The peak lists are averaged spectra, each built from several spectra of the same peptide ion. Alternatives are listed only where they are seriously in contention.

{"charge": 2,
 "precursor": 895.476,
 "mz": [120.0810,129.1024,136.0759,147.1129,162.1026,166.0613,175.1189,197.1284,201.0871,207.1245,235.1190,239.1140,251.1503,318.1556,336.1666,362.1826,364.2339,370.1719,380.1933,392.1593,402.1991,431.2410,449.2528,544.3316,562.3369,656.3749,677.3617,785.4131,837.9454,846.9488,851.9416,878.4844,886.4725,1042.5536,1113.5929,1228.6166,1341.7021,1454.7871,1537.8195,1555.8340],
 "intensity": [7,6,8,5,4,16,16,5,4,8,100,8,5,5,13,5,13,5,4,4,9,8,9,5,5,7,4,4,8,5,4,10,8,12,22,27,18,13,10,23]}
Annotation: 175.12 y1, 656.37 y6, 785.41 y7, 1042.55 y10, 1113.59 y11, 1228.62 y12, 1341.70 y13, 1454.79 y14, 1555.83 y15, 846.95 y16(2+), 235.12 b2, 336.17 b3, 449.25 b4, 562.34 b5, 677.36 b6, 370.17 y3-NH3, 1537.82 y15-H2O, 837.95 y16-H2O(2+), 318.16 b3-H2O, 431.24 b4-H2O, 207.12 a2, 886.47 parent-H2O(2+), 239.11 internal HT
Rank 1: PHTLIDASGLEVGLPDR
Confidence: firm, 99%
Backbone bonds with an ion: 10 of 16 | From protein: 2,3-bisphosphoglycerate-independent phosphoglycerate mutase (gpmI, P37689) | Location: 43-59

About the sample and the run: The sample was taken from Escherichia coli. Method used for fragmentation: HCD.